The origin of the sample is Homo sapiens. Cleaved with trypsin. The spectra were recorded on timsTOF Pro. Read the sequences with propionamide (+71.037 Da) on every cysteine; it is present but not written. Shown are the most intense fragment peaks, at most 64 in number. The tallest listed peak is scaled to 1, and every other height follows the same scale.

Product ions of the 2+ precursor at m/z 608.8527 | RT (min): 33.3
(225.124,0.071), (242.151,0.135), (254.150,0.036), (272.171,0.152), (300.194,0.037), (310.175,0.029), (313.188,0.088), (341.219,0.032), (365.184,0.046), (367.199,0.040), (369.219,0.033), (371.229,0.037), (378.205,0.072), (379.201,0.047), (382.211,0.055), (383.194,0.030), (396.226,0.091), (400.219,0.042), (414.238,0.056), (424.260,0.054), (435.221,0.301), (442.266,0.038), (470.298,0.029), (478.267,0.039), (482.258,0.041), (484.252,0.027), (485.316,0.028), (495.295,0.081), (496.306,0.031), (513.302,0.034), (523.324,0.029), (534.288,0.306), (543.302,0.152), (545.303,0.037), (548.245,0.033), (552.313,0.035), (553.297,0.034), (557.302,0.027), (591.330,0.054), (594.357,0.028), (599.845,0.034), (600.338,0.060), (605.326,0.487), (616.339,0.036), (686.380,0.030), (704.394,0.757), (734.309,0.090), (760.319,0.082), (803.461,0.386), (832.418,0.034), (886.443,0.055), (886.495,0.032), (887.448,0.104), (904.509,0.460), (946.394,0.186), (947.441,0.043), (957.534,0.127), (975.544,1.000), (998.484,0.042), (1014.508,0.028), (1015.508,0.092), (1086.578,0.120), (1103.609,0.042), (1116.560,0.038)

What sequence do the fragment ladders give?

The precursor sits at m/z 608.8527 with charge 2+, so the neutral mass is 1215.691 Da.

y ladder (C-terminus first), start = water + proton (19.018):
y 378.205: +359.187 = residues not identified by this step
y 435.221: +57.016 = G
y 534.288: +99.067 = V
y 605.326: +71.038 = A
y 704.394: +99.068 = V
y 803.461: +99.067 = V
y 904.509: +101.048 = T
y 975.544: +71.035 = A
y 1103.609: +128.065 = Q
From the last y ion up to MH+: 113.09 = L/I

b series, read from the N-terminus, starting from a proton (1.007):
b2 242.151: +241.144 = a gap consistent with L/I + Q
b3 313.188: +71.037 = A
b4 414.238: +101.050 = T
b5 513.302: +99.064 = V

That gives LQATVVAVG(359.187 Da); these steps do not settle the rest. L = Leu or Ile.

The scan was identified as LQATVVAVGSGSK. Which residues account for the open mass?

359.187 Da is SGSK, whose residues add up to 359.180.
Its calculated mass is 1215.682 Da, and the precursor gives 1215.691.

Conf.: very strong, 99%
Fragment assignments:
975.54 y11
704.39 y8
605.33 y7
904.51 y10
803.46 y9
534.29 y6
435.22 y5
543.30 y12-H2O^2
242.15 b2
957.53 y11-H2O
1086.58 y12-NH3
396.23 b4-H2O
313.19 b3
495.30 b5-H2O
378.21 y4
225.12 b2-NH3
600.34 precursor-NH3^2
414.24 b4
1103.61 y12
400.22 internal QATV
300.19 internal TVV
371.23 internal ATVV
552.31 y12^2
513.30 b5
599.85 precursor-H2O^2
886.50 y10-H2O
686.38 y8-H2O
594.36 b6-H2O